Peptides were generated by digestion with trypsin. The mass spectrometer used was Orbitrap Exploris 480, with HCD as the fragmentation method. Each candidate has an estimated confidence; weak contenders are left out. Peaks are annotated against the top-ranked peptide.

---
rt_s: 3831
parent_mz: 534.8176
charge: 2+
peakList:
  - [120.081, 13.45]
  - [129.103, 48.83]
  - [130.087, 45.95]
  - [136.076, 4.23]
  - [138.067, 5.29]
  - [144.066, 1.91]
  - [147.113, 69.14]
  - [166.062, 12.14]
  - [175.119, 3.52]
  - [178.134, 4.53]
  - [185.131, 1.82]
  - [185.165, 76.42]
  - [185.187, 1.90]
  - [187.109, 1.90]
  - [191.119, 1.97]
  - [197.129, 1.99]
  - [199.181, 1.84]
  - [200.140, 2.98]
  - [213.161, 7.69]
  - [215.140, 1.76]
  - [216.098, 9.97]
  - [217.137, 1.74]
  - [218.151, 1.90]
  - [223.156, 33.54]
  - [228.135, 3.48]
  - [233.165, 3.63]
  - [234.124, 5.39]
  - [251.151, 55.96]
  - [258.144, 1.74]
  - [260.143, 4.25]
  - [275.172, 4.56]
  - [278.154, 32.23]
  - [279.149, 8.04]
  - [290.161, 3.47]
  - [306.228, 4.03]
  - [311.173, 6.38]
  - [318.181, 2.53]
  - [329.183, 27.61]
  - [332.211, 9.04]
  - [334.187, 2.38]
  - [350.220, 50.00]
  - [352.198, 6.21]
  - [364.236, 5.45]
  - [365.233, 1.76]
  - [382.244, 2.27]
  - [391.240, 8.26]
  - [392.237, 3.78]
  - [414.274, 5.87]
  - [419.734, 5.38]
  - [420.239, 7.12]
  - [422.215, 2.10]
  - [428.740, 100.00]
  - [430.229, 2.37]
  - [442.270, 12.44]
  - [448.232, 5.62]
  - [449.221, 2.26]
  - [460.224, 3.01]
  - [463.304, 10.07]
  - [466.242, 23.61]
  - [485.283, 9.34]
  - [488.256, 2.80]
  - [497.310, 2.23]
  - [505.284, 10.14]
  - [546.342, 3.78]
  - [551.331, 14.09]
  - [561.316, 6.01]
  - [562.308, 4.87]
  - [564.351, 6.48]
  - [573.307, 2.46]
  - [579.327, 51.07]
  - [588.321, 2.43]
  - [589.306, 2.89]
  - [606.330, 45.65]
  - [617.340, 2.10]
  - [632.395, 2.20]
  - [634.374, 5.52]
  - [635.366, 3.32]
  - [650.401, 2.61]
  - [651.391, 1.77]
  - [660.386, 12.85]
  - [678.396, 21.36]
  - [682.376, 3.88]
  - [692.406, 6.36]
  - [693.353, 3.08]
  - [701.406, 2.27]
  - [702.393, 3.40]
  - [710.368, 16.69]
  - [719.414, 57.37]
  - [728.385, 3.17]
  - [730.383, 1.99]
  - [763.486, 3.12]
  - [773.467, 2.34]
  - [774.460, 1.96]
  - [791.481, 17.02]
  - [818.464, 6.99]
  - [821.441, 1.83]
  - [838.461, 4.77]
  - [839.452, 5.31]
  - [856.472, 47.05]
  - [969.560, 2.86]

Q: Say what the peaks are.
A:
y1-H2O	129.103
y1-NH3	130.087
y1	147.113
a2	185.165
int LT-H2O	197.129
int NL-CO	200.140
b2	213.161
int LT	215.140
int TN	216.098
int IH-CO	223.156
int NL	228.135
int IH	251.151
y2-H2O	260.143
y2	278.154
int LTN-H2O	311.173
int LTN	329.183
b3-H2O	332.211
int HLT-H2O	334.187
b3	350.220
int HLT	352.198
int IHL	364.236
y3	391.240
y7-H2O(2+)	419.734
y7(2+)	428.740
int LTNL	442.270
int TNLM	460.224
b4	463.304
int HLTN	466.242
y8(2+)	485.283
y4-NH3	488.256
y4	505.284
b5-H2O	546.342
b5	564.351
y5-H2O	588.321
y5-NH3	589.306
y5	606.330
a6	650.401
b6-H2O	660.386
b6	678.396
y6-H2O	701.406
y6-NH3	702.393
y6	719.414
a7	763.486
b7-H2O	773.467
b7-NH3	774.460
b7	791.481
y7-H2O	838.461
y7-NH3	839.452
y7	856.472
y8	969.560

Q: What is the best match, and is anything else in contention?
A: VIHLTNLMK
Confidence: 0.99

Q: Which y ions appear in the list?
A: y1, y2, y3, y4, y5, y6, y7 and y8.

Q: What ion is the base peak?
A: The peak at m/z 428.740 is y7(2+): the last 7 residues (HLTNLMK), charge 2+.

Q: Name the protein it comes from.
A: Sex-specific storage-protein 1 (SP1, P09179), residues 389 to 397 (other genes whose proteins hold it: 1).